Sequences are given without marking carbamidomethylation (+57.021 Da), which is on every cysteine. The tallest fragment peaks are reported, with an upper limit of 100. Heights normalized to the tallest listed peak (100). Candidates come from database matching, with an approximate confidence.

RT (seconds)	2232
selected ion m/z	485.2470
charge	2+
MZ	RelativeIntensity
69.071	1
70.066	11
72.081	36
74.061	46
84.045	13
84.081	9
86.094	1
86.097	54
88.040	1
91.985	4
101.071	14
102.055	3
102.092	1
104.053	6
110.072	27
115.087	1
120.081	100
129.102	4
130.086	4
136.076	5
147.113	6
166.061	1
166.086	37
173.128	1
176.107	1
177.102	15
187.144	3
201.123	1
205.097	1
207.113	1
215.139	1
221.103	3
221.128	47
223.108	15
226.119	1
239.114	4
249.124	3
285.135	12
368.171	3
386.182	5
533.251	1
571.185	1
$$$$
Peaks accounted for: [(166.086, "y1 +F"), (223.108, "y2 +G"), (249.124, "b2 +TF"), (533.251, "b4 +FH"), (205.097, "y2-H2O"), (74.061, "a1"), (221.128, "a2"), (187.144, "int. TL-CO"), (215.139, "int. TL"), (221.103, "int. HT-H2O"), (239.114, "int. HT"), (285.135, "int. FH"), (368.171, "int. FHT-H2O"), (386.182, "int. FHT"), (86.097, "imm(L/I)"), (110.072, "imm(H)"), (120.081, "imm(F)")]
Potential peptides:
- TFFHTLGF (0.20)
- TFFHTIGF (0.20)
The I/L forms fit the peaks equally well.
Measured neutral mass: 968.479 Da

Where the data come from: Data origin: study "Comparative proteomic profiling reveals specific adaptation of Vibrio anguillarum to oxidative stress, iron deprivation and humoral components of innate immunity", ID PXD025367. Experimental condition: organism: Vibrio anguillarum. The sample was digested using trypsin. Peptides were fragmented with HCD and the spectra were recorded on Q Exactive.